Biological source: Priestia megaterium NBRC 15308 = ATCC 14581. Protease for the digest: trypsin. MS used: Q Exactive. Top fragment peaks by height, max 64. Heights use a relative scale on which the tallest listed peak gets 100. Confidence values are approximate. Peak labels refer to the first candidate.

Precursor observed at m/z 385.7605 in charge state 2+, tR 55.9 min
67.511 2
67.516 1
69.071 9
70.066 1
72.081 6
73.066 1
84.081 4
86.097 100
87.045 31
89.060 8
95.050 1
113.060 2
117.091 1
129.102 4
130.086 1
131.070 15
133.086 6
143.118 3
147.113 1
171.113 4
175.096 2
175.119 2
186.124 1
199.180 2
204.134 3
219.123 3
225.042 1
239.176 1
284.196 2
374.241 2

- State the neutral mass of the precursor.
  Mass (neutral) 769.506 Da, computed as (m/z − 1.00728) × 2.

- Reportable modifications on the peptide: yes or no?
  No reportable modification.

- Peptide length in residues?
  The peptide has 8 residues.

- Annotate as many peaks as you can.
  y_1	147.113
y_2	204.134
y_4	374.241
b_2	171.113
b_3	284.196
y_1-H2O	129.102
y_1-NH3	130.086
y_2-H2O	186.124
a_2	143.118
immonium K-NH3	84.081
immonium L/I	86.097

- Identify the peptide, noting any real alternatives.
  IGLIGLGK
Confidence: 0.99
Competing matches: -

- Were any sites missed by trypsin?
  No missed cleavages.

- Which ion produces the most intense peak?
  That peak, m/z 86.097, is immonium L/I: the immonium ion of leucine or isoleucine.

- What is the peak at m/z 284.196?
  The ion b_3 gives the peak at m/z 284.196; it corresponds to the first 3 residues (IGL), charge 1+.